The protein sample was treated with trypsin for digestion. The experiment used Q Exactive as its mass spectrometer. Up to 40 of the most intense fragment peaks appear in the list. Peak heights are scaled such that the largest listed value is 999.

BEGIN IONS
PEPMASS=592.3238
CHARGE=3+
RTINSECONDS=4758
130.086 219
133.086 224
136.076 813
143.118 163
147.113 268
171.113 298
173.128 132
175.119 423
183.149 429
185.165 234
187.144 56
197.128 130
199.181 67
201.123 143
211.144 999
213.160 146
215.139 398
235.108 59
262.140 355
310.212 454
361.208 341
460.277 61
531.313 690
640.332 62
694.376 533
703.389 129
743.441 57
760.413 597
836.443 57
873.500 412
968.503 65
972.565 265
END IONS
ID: VPTPTGSLTNLYAVVDK
Estimated confidence: secure, 99%
PTMs: none | Chemical formula: C80H131N19O26 | Calculated mass: 1773.9513 Da | Matched intensity: 38% | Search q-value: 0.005 | Neutral mass: 1773.950 Da
Fragment assignments:
y1-NH3 130.086
immonium Y 136.076
y1 147.113
b2 197.128
y2 262.140
y3 361.208
y4 460.277
y5 531.313
b7 640.332
y6 694.376
b10 968.503